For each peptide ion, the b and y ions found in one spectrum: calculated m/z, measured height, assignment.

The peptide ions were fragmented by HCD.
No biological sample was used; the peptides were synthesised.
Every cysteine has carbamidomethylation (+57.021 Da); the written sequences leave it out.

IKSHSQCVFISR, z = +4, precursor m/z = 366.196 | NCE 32
175.119  5352 <y1>; 242.186  264 <b2>; 262.151  7725 <y2>
341.188  1188 <b6++>; 375.235  10000 <y3>; 421.203  2137 <b7++>
466.277  299 <b4>; 470.737  351 <b8++>; 498.750  132 <y8++>
522.303  3511 <y4>; 553.309  303 <b5>; 681.368  408 <b6>
841.398  508 <b7>; 940.467  162 <b8>

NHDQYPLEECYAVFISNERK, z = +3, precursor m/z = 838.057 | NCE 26
147.113  381 <y1>; 252.109  5957 <b2>; 303.214  760 <y2>
367.136  1349 <b3>; 373.711  555 <y6++>; 378.159  397 <b6++>
447.246  2411 <y7++>; 495.195  2123 <b4>; 496.780  1312 <y8++>
499.222  609 <b8++>; 532.298  1532 <y9++>; 546.299  729 <y4>
563.744  1552 <b9++>; 613.830  1511 <y10++>; 633.331  5371 <y5>
643.759  1652 <b10++>; 658.258  6191 <b5>; 693.845  728 <y11++>
725.291  1370 <b11++>; 746.416  5342 <y6>; 758.367  777 <y12++>
760.809  6182 <b12++>; 810.343  2529 <b13++>; 868.395  2014 <b7>
879.430  501 <y14++>; 883.878  730 <b14++>; 893.484  10000 <y7>
927.956  9136 <y15++>; 992.552  5723 <y8>; 997.437  1643 <b8>
1009.488  3279 <y16++>; 1063.589  3376 <y9>; 1073.517  2140 <y17++>
1126.480  2451 <b9>; 1131.031  6270 <y18++>; 1226.653  1143 <y10>
1286.511  1334 <b10>; 1386.683  504 <y11>

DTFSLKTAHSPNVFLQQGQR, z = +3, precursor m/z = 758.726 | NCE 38
175.119  4900 <y1>; 217.082  4712 <b2>; 303.178  529 <y2>
360.199  2815 <y3>; 364.150  1318 <b3>; 451.182  2256 <b4>
488.258  4055 <y4>; 544.772  1137 <b10++>; 564.266  469 <b5>
593.299  252 <b11++>; 593.820  500 <y10++>; 616.316  6514 <y5>
637.336  242 <y11++>; 650.320  1331 <b12++>; 692.361  203 <b6>
699.854  472 <b13++>; 705.865  332 <y12++>; 729.400  8535 <y6>
793.409  779 <b7>; 855.955  329 <y15++>; 864.446  1202 <b8>
876.469  10000 <y7>; 956.013  324 <y17++>; 975.537  3347 <y8>
1001.505  651 <b9>; 1029.548  301 <y18++>; 1088.537  1110 <b10>
1089.580  2598 <y9>; 1186.633  5771 <y10>; 1273.665  1627 <y11>
1410.724  290 <y12>

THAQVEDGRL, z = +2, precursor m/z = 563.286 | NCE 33
132.102  62 <y1>; 239.114  8564 <b2>; 288.203  43 <y2>
310.151  2629 <b3>; 345.224  3032 <y3>; 438.210  894 <b4>
460.251  637 <y4>; 497.739  224 <b9++>; 512.762  3252 <y9++>
537.278  760 <b5>; 589.294  1339 <y5>; 666.321  155 <b6>
688.362  1841 <y6>; 781.348  418 <b7>; 816.421  3015 <y7>
838.369  19 <b8>; 887.458  10000 <y8>; 1024.517  63 <y9>